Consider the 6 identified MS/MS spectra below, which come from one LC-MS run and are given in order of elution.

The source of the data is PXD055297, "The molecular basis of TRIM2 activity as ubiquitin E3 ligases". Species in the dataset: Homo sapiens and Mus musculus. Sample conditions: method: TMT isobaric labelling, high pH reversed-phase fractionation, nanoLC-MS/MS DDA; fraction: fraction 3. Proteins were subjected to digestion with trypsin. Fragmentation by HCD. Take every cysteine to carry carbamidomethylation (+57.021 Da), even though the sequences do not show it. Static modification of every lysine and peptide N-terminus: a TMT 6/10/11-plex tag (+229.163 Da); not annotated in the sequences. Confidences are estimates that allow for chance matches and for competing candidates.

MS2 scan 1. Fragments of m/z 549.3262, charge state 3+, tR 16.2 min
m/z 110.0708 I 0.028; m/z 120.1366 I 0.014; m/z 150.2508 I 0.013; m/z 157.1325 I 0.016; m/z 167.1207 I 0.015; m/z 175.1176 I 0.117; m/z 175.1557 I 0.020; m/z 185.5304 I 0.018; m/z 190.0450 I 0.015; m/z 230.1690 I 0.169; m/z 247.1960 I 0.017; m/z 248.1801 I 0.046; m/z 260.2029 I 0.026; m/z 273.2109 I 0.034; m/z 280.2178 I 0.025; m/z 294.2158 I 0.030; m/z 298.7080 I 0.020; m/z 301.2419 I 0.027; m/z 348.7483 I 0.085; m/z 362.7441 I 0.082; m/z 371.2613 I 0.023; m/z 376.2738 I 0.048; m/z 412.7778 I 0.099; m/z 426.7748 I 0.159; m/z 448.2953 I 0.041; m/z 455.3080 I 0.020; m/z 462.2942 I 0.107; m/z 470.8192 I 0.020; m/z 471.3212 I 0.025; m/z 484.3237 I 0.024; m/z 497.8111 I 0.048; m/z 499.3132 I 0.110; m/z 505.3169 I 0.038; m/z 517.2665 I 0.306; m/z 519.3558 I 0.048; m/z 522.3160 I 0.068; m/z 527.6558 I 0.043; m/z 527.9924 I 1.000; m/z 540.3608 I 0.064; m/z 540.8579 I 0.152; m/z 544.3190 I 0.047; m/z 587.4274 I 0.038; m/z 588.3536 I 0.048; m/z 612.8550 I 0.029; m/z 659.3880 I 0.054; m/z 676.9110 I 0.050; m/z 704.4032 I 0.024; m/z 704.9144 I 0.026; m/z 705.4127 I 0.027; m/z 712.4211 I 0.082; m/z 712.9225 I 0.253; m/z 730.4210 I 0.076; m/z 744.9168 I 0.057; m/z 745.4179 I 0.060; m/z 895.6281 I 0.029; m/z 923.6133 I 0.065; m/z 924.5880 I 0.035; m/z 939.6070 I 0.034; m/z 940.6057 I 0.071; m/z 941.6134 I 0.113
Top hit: KHQAAM[Oxidation]EK (very likely, 90%)
PTMs: oxidation on M6
Mass error: -1.4 ppm
Cleavages seen: 7 of 7
Interpreted peaks:
m/z 110.0708 I 0.028 <immonium H>; m/z 120.1366 I 0.014 <unassigned>; m/z 150.2508 I 0.013 <unassigned>; m/z 157.1325 I 0.016 <unassigned>; m/z 167.1207 I 0.015 <unassigned>; m/z 175.1176 I 0.117 <unassigned>; m/z 175.1557 I 0.020 <unassigned>; m/z 185.5304 I 0.018 <unassigned>; m/z 190.0450 I 0.015 <unassigned>; m/z 230.1690 I 0.169 <tag ion>; m/z 247.1960 I 0.017 <unassigned>; m/z 248.1801 I 0.046 <unassigned>; m/z 260.2029 I 0.026 <unassigned>; m/z 273.2109 I 0.034 <unassigned>; m/z 280.2178 I 0.025 <unassigned>; m/z 294.2158 I 0.030 <b1 2+>; m/z 298.7080 I 0.020 <unassigned>; m/z 301.2419 I 0.027 <unassigned>; m/z 348.7483 I 0.085 <unassigned>; m/z 362.7441 I 0.082 <b2 2+>; m/z 371.2613 I 0.023 <unassigned>; m/z 376.2738 I 0.048 <y1>; m/z 412.7778 I 0.099 <unassigned>; m/z 426.7748 I 0.159 <b3 2+>; m/z 448.2953 I 0.041 <unassigned>; m/z 455.3080 I 0.020 <unassigned>; m/z 462.2942 I 0.107 <b4 2+>; m/z 470.8192 I 0.020 <unassigned>; m/z 471.3212 I 0.025 <unassigned>; m/z 484.3237 I 0.024 <unassigned>; m/z 497.8111 I 0.048 <b5 2+>; m/z 499.3132 I 0.110 <unassigned>; m/z 505.3169 I 0.038 <y2>; m/z 517.2665 I 0.306 <unassigned>; m/z 519.3558 I 0.048 <unassigned>; m/z 522.3160 I 0.068 <unassigned>; m/z 527.6558 I 0.043 <unassigned>; m/z 527.9924 I 1.000 <p-CH4SO 3+>; m/z 540.3608 I 0.064 <unassigned>; m/z 540.8579 I 0.152 <unassigned>; m/z 544.3190 I 0.047 <unassigned>; m/z 587.4274 I 0.038 <b1>; m/z 588.3536 I 0.048 <y3-CH4SO>; m/z 612.8550 I 0.029 <unassigned>; m/z 659.3880 I 0.054 <y4-CH4SO>; m/z 676.9110 I 0.050 <unassigned>; m/z 704.4032 I 0.024 <unassigned>; m/z 704.9144 I 0.026 <unassigned>; m/z 705.4127 I 0.027 <unassigned>; m/z 712.4211 I 0.082 <unassigned>; m/z 712.9225 I 0.253 <unassigned>; m/z 730.4210 I 0.076 <unassigned>; m/z 744.9168 I 0.057 <unassigned>; m/z 745.4179 I 0.060 <unassigned>; m/z 895.6281 I 0.029 <unassigned>; m/z 923.6133 I 0.065 <unassigned>; m/z 924.5880 I 0.035 <unassigned>; m/z 939.6070 I 0.034 <unassigned>; m/z 940.6057 I 0.071 <unassigned>; m/z 941.6134 I 0.113 <unassigned>

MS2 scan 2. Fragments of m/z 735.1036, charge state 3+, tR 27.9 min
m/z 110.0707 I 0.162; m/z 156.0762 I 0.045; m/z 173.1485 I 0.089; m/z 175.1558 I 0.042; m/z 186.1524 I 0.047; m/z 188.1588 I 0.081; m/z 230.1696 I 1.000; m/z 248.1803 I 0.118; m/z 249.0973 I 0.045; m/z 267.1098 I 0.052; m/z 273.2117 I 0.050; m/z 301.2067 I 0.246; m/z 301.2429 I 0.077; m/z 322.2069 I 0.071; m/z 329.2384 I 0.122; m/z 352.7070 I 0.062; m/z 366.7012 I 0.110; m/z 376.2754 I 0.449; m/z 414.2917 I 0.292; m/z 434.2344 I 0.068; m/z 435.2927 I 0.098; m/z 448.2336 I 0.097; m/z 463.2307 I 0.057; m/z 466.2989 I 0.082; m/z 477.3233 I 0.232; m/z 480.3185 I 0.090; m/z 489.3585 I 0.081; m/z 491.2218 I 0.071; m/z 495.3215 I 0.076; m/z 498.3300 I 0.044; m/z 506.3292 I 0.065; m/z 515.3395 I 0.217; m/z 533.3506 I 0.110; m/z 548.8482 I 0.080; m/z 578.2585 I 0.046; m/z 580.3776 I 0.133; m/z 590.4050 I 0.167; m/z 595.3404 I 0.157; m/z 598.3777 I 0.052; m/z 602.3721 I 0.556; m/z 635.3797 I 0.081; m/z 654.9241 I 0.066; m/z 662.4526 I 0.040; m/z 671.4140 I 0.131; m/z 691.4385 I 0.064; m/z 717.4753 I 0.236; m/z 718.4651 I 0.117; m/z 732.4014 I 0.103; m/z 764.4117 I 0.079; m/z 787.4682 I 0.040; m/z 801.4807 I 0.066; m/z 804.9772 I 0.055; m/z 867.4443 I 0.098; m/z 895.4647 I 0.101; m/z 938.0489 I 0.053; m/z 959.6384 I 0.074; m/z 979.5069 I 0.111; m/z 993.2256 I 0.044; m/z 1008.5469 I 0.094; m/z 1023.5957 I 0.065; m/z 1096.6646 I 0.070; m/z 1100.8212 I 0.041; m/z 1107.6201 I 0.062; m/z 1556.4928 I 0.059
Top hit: VHEHYLVHKPEK (near certain, 99%)
PTMs: only the fixed ones
Mass error: +0.4 ppm
Cleavages seen: 10 of 11
Interpreted peaks:
m/z 110.0707 I 0.162 <immonium H>; m/z 156.0762 I 0.045 <unassigned>; m/z 173.1485 I 0.089 <unassigned>; m/z 175.1558 I 0.042 <unassigned>; m/z 186.1524 I 0.047 <unassigned>; m/z 188.1588 I 0.081 <unassigned>; m/z 230.1696 I 1.000 <tag ion>; m/z 248.1803 I 0.118 <unassigned>; m/z 249.0973 I 0.045 <unassigned>; m/z 267.1098 I 0.052 <unassigned>; m/z 273.2117 I 0.050 <unassigned>; m/z 301.2067 I 0.246 <unassigned>; m/z 301.2429 I 0.077 <a1>; m/z 322.2069 I 0.071 <unassigned>; m/z 329.2384 I 0.122 <b1>; m/z 352.7070 I 0.062 <unassigned>; m/z 366.7012 I 0.110 <b4 2+>; m/z 376.2754 I 0.449 <y1>; m/z 414.2917 I 0.292 <unassigned>; m/z 434.2344 I 0.068 <unassigned>; m/z 435.2927 I 0.098 <unassigned>; m/z 448.2336 I 0.097 <b5 2+>; m/z 463.2307 I 0.057 <unassigned>; m/z 466.2989 I 0.082 <b2>; m/z 477.3233 I 0.232 <unassigned>; m/z 480.3185 I 0.090 <y4 2+>; m/z 489.3585 I 0.081 <unassigned>; m/z 491.2218 I 0.071 <unassigned>; m/z 495.3215 I 0.076 <unassigned>; m/z 498.3300 I 0.044 <unassigned>; m/z 506.3292 I 0.065 <unassigned>; m/z 515.3395 I 0.217 <unassigned>; m/z 533.3506 I 0.110 <unassigned>; m/z 548.8482 I 0.080 <y5 2+>; m/z 578.2585 I 0.046 <unassigned>; m/z 580.3776 I 0.133 <unassigned>; m/z 590.4050 I 0.167 <unassigned>; m/z 595.3404 I 0.157 <b3>; m/z 598.3777 I 0.052 <y6 2+>; m/z 602.3721 I 0.556 <y3>; m/z 635.3797 I 0.081 <unassigned>; m/z 654.9241 I 0.066 <y7 2+>; m/z 662.4526 I 0.040 <unassigned>; m/z 671.4140 I 0.131 <unassigned>; m/z 691.4385 I 0.064 <unassigned>; m/z 717.4753 I 0.236 <unassigned>; m/z 718.4651 I 0.117 <unassigned>; m/z 732.4014 I 0.103 <b4>; m/z 764.4117 I 0.079 <unassigned>; m/z 787.4682 I 0.040 <unassigned>; m/z 801.4807 I 0.066 <b9 2+>; m/z 804.9772 I 0.055 <y9 2+>; m/z 867.4443 I 0.098 <unassigned>; m/z 895.4647 I 0.101 <b5>; m/z 938.0489 I 0.053 <y11 2+>; m/z 959.6384 I 0.074 <y4>; m/z 979.5069 I 0.111 <unassigned>; m/z 993.2256 I 0.044 <unassigned>; m/z 1008.5469 I 0.094 <b6>; m/z 1023.5957 I 0.065 <unassigned>; m/z 1096.6646 I 0.070 <unassigned>; m/z 1100.8212 I 0.041 <unassigned>; m/z 1107.6201 I 0.062 <b7>; m/z 1556.4928 I 0.059 <unassigned>

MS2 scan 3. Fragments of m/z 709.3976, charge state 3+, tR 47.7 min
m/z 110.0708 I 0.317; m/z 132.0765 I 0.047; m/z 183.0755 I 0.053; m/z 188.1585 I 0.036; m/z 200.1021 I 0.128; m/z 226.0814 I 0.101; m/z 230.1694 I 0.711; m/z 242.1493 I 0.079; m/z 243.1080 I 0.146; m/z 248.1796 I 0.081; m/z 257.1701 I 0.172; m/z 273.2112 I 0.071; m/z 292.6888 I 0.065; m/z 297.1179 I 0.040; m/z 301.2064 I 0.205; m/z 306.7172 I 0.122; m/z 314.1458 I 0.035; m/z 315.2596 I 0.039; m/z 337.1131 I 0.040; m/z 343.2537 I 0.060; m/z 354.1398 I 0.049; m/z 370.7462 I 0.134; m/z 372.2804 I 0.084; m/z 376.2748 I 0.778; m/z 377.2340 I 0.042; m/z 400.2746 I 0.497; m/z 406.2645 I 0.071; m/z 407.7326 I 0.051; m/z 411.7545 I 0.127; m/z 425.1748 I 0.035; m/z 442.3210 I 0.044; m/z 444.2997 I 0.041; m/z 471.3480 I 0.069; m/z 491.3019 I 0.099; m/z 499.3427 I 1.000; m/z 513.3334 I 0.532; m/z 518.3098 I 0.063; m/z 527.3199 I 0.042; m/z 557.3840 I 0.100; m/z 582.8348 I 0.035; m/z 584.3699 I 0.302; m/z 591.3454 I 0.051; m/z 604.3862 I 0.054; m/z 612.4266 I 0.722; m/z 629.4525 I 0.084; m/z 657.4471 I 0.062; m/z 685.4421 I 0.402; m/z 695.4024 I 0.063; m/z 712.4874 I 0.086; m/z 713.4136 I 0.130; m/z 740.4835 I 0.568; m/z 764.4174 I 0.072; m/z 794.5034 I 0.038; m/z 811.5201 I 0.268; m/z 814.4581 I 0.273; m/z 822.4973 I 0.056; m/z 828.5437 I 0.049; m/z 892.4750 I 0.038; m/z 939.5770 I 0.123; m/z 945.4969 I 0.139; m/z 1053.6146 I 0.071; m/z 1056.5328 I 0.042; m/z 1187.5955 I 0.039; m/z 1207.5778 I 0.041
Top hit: AVVLQAQNQMTEAHK (near certain, 99%)
PTMs: only the fixed ones
Mass error: -0.5 ppm
Cleavages seen: 14 of 14
Species: Mus musculus
Interpreted peaks:
m/z 110.0708 I 0.317 <immonium H>; m/z 132.0765 I 0.047 <unassigned>; m/z 183.0755 I 0.053 <unassigned>; m/z 188.1585 I 0.036 <unassigned>; m/z 200.1021 I 0.128 <int(QA)>; m/z 226.0814 I 0.101 <unassigned>; m/z 230.1694 I 0.711 <tag ion>; m/z 242.1493 I 0.079 <int(LQ)>; m/z 243.1080 I 0.146 <int(QN)>; m/z 248.1796 I 0.081 <unassigned>; m/z 257.1701 I 0.172 <y2 2+>; m/z 273.2112 I 0.071 <a1>; m/z 292.6888 I 0.065 <y3 2+>; m/z 297.1179 I 0.040 <unassigned>; m/z 301.2064 I 0.205 <b1>; m/z 306.7172 I 0.122 <unassigned>; m/z 314.1458 I 0.035 <int(AQN)>; m/z 315.2596 I 0.039 <unassigned>; m/z 337.1131 I 0.040 <unassigned>; m/z 343.2537 I 0.060 <unassigned>; m/z 354.1398 I 0.049 <unassigned>; m/z 370.7462 I 0.134 <unassigned>; m/z 372.2804 I 0.084 <a2>; m/z 376.2748 I 0.778 <y1>; m/z 377.2340 I 0.042 <unassigned>; m/z 400.2746 I 0.497 <b2>; m/z 406.2645 I 0.071 <unassigned>; m/z 407.7326 I 0.051 <y5 2+>; m/z 411.7545 I 0.127 <unassigned>; m/z 425.1748 I 0.035 <unassigned>; m/z 442.3210 I 0.044 <unassigned>; m/z 444.2997 I 0.041 <unassigned>; m/z 471.3480 I 0.069 <a3>; m/z 491.3019 I 0.099 <unassigned>; m/z 499.3427 I 1.000 <b3>; m/z 513.3334 I 0.532 <y2>; m/z 518.3098 I 0.063 <unassigned>; m/z 527.3199 I 0.042 <unassigned>; m/z 557.3840 I 0.100 <unassigned>; m/z 582.8348 I 0.035 <unassigned>; m/z 584.3699 I 0.302 <y3>; m/z 591.3454 I 0.051 <unassigned>; m/z 604.3862 I 0.054 <unassigned>; m/z 612.4266 I 0.722 <b4>; m/z 629.4525 I 0.084 <unassigned>; m/z 657.4471 I 0.062 <unassigned>; m/z 685.4421 I 0.402 <unassigned>; m/z 695.4024 I 0.063 <y4-H2O>; m/z 712.4874 I 0.086 <a5>; m/z 713.4136 I 0.130 <y4>; m/z 740.4835 I 0.568 <b5>; m/z 764.4174 I 0.072 <unassigned>; m/z 794.5034 I 0.038 <unassigned>; m/z 811.5201 I 0.268 <b6>; m/z 814.4581 I 0.273 <y5>; m/z 822.4973 I 0.056 <unassigned>; m/z 828.5437 I 0.049 <unassigned>; m/z 892.4750 I 0.038 <unassigned>; m/z 939.5770 I 0.123 <b7>; m/z 945.4969 I 0.139 <y6>; m/z 1053.6146 I 0.071 <b8>; m/z 1056.5328 I 0.042 <y7-NH3>; m/z 1187.5955 I 0.039 <y8>; m/z 1207.5778 I 0.041 <unassigned>
Further peaks fit a co-eluting peptide: LTLQHVNSNQCLDK, charge 3, m/z 710.06; its peaks: b2 444.2997 | y2 491.3019 | b3 557.3840 | y3 604.3862 | b4 685.4421 | y4 764.4174 | b5 822.4973 | y5 892.4750

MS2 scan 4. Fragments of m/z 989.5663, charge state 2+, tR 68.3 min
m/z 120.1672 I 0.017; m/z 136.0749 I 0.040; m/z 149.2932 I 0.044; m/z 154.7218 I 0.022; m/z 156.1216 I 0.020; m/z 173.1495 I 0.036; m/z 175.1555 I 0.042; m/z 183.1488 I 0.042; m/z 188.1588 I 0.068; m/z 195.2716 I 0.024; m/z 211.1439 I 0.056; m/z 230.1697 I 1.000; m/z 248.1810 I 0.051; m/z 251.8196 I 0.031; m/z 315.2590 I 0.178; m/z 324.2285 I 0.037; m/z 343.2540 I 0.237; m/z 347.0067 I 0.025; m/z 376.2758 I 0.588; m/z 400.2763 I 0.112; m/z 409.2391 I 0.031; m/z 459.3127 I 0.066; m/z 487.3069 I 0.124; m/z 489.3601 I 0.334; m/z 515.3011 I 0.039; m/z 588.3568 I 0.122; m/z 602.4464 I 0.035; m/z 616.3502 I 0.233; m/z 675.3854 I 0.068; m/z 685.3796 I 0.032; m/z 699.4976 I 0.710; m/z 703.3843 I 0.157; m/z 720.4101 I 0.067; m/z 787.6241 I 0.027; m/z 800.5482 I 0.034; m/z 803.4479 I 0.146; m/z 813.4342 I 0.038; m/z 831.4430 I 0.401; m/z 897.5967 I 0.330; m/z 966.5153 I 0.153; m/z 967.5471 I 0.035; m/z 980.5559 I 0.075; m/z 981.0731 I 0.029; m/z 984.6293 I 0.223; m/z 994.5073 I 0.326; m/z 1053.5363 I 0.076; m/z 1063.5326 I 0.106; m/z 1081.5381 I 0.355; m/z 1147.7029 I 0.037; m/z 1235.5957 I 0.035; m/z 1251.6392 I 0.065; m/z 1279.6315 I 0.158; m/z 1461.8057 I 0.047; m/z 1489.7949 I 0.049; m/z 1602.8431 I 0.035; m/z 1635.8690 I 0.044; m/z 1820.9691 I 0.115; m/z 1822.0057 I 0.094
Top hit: LGSESQYSPTPLLK (near certain, 99%)
PTMs: only the fixed ones
Mass error: -0.4 ppm
Cleavages seen: 13 of 13
Interpreted peaks:
m/z 120.1672 I 0.017 <unassigned>; m/z 136.0749 I 0.040 <immonium Y>; m/z 149.2932 I 0.044 <unassigned>; m/z 154.7218 I 0.022 <unassigned>; m/z 156.1216 I 0.020 <unassigned>; m/z 173.1495 I 0.036 <unassigned>; m/z 175.1555 I 0.042 <unassigned>; m/z 183.1488 I 0.042 <int(PL-CO)>; m/z 188.1588 I 0.068 <unassigned>; m/z 195.2716 I 0.024 <unassigned>; m/z 211.1439 I 0.056 <int(PL)>; m/z 230.1697 I 1.000 <tag ion>; m/z 248.1810 I 0.051 <unassigned>; m/z 251.8196 I 0.031 <unassigned>; m/z 315.2590 I 0.178 <a1>; m/z 324.2285 I 0.037 <int(PLL)>; m/z 343.2540 I 0.237 <b1>; m/z 347.0067 I 0.025 <unassigned>; m/z 376.2758 I 0.588 <y1>; m/z 400.2763 I 0.112 <b2>; m/z 409.2391 I 0.031 <unassigned>; m/z 459.3127 I 0.066 <a3>; m/z 487.3069 I 0.124 <b3>; m/z 489.3601 I 0.334 <y2>; m/z 515.3011 I 0.039 <unassigned>; m/z 588.3568 I 0.122 <a4>; m/z 602.4464 I 0.035 <y3>; m/z 616.3502 I 0.233 <b4>; m/z 675.3854 I 0.068 <a5>; m/z 685.3796 I 0.032 <b5-H2O>; m/z 699.4976 I 0.710 <y4>; m/z 703.3843 I 0.157 <b5>; m/z 720.4101 I 0.067 <unassigned>; m/z 787.6241 I 0.027 <unassigned>; m/z 800.5482 I 0.034 <y5>; m/z 803.4479 I 0.146 <a6>; m/z 813.4342 I 0.038 <b6-H2O>; m/z 831.4430 I 0.401 <b6>; m/z 897.5967 I 0.330 <y6>; m/z 966.5153 I 0.153 <a7>; m/z 967.5471 I 0.035 <unassigned>; m/z 980.5559 I 0.075 <p-H2O 2+>; m/z 981.0731 I 0.029 <unassigned>; m/z 984.6293 I 0.223 <y7>; m/z 994.5073 I 0.326 <b7>; m/z 1053.5363 I 0.076 <a8>; m/z 1063.5326 I 0.106 <b8-H2O>; m/z 1081.5381 I 0.355 <b8>; m/z 1147.7029 I 0.037 <y8>; m/z 1235.5957 I 0.035 <unassigned>; m/z 1251.6392 I 0.065 <a10>; m/z 1279.6315 I 0.158 <b10>; m/z 1461.8057 I 0.047 <unassigned>; m/z 1489.7949 I 0.049 <unassigned>; m/z 1602.8431 I 0.035 <b13>; m/z 1635.8690 I 0.044 <y13>; m/z 1820.9691 I 0.115 <unassigned>; m/z 1822.0057 I 0.094 <unassigned>

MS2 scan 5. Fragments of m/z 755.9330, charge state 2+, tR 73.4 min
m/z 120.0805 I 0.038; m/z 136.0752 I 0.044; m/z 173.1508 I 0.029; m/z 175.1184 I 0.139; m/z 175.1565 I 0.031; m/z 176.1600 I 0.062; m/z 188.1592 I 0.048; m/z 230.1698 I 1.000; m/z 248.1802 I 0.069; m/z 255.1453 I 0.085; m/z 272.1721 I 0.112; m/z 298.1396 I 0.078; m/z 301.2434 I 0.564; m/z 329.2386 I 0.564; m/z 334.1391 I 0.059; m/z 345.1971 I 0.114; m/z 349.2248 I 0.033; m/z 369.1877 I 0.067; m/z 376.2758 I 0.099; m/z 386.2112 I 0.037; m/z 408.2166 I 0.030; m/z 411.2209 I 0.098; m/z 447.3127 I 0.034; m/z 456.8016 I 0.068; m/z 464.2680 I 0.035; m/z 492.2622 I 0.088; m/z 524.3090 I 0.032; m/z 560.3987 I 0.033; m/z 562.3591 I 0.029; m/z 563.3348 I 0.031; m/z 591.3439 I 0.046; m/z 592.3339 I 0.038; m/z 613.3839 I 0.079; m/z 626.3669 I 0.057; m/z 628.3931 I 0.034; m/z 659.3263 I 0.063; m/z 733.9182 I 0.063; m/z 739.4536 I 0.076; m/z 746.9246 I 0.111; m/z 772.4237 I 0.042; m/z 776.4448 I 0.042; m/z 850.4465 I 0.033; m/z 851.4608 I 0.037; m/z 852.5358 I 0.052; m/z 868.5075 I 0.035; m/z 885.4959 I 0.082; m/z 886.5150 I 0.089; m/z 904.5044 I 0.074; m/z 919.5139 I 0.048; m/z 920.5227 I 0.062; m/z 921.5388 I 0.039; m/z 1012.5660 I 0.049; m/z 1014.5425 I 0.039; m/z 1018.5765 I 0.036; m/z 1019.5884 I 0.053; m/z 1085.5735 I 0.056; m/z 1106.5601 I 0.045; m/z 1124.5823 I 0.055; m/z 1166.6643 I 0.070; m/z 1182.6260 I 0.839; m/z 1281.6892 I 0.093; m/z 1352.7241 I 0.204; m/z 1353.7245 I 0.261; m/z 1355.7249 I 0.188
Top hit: VPAELICLNPR (near certain, 99%)
PTMs: only the fixed ones
Mass error: -1.7 ppm
Cleavages seen: 10 of 10
Species: Mus musculus
Interpreted peaks:
m/z 120.0805 I 0.038 <unassigned>; m/z 136.0752 I 0.044 <unassigned>; m/z 173.1508 I 0.029 <unassigned>; m/z 175.1184 I 0.139 <y1>; m/z 175.1565 I 0.031 <unassigned>; m/z 176.1600 I 0.062 <unassigned>; m/z 188.1592 I 0.048 <unassigned>; m/z 230.1698 I 1.000 <tag ion>; m/z 248.1802 I 0.069 <unassigned>; m/z 255.1453 I 0.085 <y2-NH3>; m/z 272.1721 I 0.112 <y2>; m/z 298.1396 I 0.078 <int(PAE)>; m/z 301.2434 I 0.564 <a1>; m/z 329.2386 I 0.564 <b1>; m/z 334.1391 I 0.059 <unassigned>; m/z 345.1971 I 0.114 <unassigned>; m/z 349.2248 I 0.033 <unassigned>; m/z 369.1877 I 0.067 <y3-NH3>; m/z 376.2758 I 0.099 <unassigned>; m/z 386.2112 I 0.037 <y3>; m/z 408.2166 I 0.030 <unassigned>; m/z 411.2209 I 0.098 <int(PAEL)>; m/z 447.3127 I 0.034 <unassigned>; m/z 456.8016 I 0.068 <unassigned>; m/z 464.2680 I 0.035 <unassigned>; m/z 492.2622 I 0.088 <unassigned>; m/z 524.3090 I 0.032 <int(PAELI)>; m/z 560.3987 I 0.033 <unassigned>; m/z 562.3591 I 0.029 <unassigned>; m/z 563.3348 I 0.031 <unassigned>; m/z 591.3439 I 0.046 <unassigned>; m/z 592.3339 I 0.038 <unassigned>; m/z 613.3839 I 0.079 <unassigned>; m/z 626.3669 I 0.057 <b4>; m/z 628.3931 I 0.034 <unassigned>; m/z 659.3263 I 0.063 <y5>; m/z 733.9182 I 0.063 <unassigned>; m/z 739.4536 I 0.076 <b5>; m/z 746.9246 I 0.111 <p-H2O 2+>; m/z 772.4237 I 0.042 <unassigned>; m/z 776.4448 I 0.042 <unassigned>; m/z 850.4465 I 0.033 <unassigned>; m/z 851.4608 I 0.037 <unassigned>; m/z 852.5358 I 0.052 <b6>; m/z 868.5075 I 0.035 <unassigned>; m/z 885.4959 I 0.082 <y7>; m/z 886.5150 I 0.089 <unassigned>; m/z 904.5044 I 0.074 <unassigned>; m/z 919.5139 I 0.048 <unassigned>; m/z 920.5227 I 0.062 <unassigned>; m/z 921.5388 I 0.039 <unassigned>; m/z 1012.5660 I 0.049 <b7>; m/z 1014.5425 I 0.039 <y8>; m/z 1018.5765 I 0.036 <unassigned>; m/z 1019.5884 I 0.053 <unassigned>; m/z 1085.5735 I 0.056 <y9>; m/z 1106.5601 I 0.045 <unassigned>; m/z 1124.5823 I 0.055 <unassigned>; m/z 1166.6643 I 0.070 <unassigned>; m/z 1182.6260 I 0.839 <y10>; m/z 1281.6892 I 0.093 <unassigned>; m/z 1352.7241 I 0.204 <unassigned>; m/z 1353.7245 I 0.261 <unassigned>; m/z 1355.7249 I 0.188 <unassigned>

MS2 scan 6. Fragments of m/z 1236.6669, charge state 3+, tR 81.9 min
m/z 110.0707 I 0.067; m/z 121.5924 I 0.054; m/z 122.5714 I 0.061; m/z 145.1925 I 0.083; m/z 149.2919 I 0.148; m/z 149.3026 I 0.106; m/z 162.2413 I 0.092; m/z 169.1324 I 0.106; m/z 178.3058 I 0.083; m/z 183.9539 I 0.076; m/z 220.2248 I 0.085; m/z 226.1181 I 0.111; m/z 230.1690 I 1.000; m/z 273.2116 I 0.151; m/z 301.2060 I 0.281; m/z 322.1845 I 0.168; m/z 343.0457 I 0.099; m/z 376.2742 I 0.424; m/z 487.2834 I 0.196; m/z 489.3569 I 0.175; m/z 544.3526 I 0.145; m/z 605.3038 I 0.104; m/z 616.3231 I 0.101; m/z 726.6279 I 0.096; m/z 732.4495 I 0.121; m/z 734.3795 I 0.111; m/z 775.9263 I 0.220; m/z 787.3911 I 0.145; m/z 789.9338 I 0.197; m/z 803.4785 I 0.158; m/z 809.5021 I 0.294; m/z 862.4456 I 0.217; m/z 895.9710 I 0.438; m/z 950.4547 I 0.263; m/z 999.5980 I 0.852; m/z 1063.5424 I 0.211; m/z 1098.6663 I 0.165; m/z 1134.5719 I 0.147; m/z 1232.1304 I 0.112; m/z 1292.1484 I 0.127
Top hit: AWEGNYLASKPDTPQTSGTFVPVANELK (near certain, 99%)
PTMs: only the fixed ones
Mass error: -0.7 ppm
Cleavages seen: 15 of 27
Interpreted peaks:
m/z 110.0707 I 0.067 <unassigned>; m/z 121.5924 I 0.054 <unassigned>; m/z 122.5714 I 0.061 <unassigned>; m/z 145.1925 I 0.083 <unassigned>; m/z 149.2919 I 0.148 <unassigned>; m/z 149.3026 I 0.106 <unassigned>; m/z 162.2413 I 0.092 <unassigned>; m/z 169.1324 I 0.106 <unassigned>; m/z 178.3058 I 0.083 <unassigned>; m/z 183.9539 I 0.076 <unassigned>; m/z 220.2248 I 0.085 <unassigned>; m/z 226.1181 I 0.111 <int(PQ)>; m/z 230.1690 I 1.000 <tag ion>; m/z 273.2116 I 0.151 <a1>; m/z 301.2060 I 0.281 <b1>; m/z 322.1845 I 0.168 <unassigned>; m/z 343.0457 I 0.099 <unassigned>; m/z 376.2742 I 0.424 <y1>; m/z 487.2834 I 0.196 <b2>; m/z 489.3569 I 0.175 <y2>; m/z 544.3526 I 0.145 <unassigned>; m/z 605.3038 I 0.104 <unassigned>; m/z 616.3231 I 0.101 <b3>; m/z 726.6279 I 0.096 <unassigned>; m/z 732.4495 I 0.121 <unassigned>; m/z 734.3795 I 0.111 <unassigned>; m/z 775.9263 I 0.220 <unassigned>; m/z 787.3911 I 0.145 <b5>; m/z 789.9338 I 0.197 <b10 2+>; m/z 803.4785 I 0.158 <y5>; m/z 809.5021 I 0.294 <unassigned>; m/z 862.4456 I 0.217 <unassigned>; m/z 895.9710 I 0.438 <b12 2+>; m/z 950.4547 I 0.263 <b6>; m/z 999.5980 I 0.852 <y7>; m/z 1063.5424 I 0.211 <b7>; m/z 1098.6663 I 0.165 <y8>; m/z 1134.5719 I 0.147 <b8>; m/z 1232.1304 I 0.112 <b19 2+>; m/z 1292.1484 I 0.127 <unassigned>